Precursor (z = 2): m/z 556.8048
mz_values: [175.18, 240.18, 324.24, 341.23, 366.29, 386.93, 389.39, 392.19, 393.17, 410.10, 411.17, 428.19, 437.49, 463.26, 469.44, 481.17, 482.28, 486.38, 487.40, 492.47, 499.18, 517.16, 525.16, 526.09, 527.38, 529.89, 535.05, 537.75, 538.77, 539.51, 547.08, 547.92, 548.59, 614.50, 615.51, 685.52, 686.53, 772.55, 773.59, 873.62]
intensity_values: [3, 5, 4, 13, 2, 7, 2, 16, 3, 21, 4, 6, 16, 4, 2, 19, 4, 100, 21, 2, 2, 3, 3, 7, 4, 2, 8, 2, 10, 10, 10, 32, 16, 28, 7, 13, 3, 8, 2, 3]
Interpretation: [-17.0265]-QQTSAKPLTR
Match probability: 99%
Other candidates: none found
PTMs: cyclisation to pyroglutamate on the N-terminus
Calculated monoisotopic mass: 1111.5986 Da
Backbone bonds with an ion: 7 of 9
Residues the ladder does not order: Q1-Q2, L8-T9
Identified fragments:
  175.18 y1
  240.18 b2
  324.24 b3-17
  341.23 b3
  386.93 y7(2+)
  389.39 y3
  428.19 b4
  437.49 y8(2+)
  469.44 y4-17
  486.38 y4
  487.40 y4+i
  499.18 b5
  547.92 parent-18(2+)
  614.50 y5
  615.51 y5+i
  685.52 y6
  686.53 y6+i
  772.55 y7
  773.59 y7+i
  873.62 y8

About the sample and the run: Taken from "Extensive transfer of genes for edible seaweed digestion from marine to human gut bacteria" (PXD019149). The sample material stems from Bacteroides thetaiotaomicron. Sample details: strain: 3731. The proteins were cleaved with trypsin. The instrument was LTQ Orbitrap Classic, and the fragmentation method was CID. The fragment scans are low resolution (about ±0.5 m/z).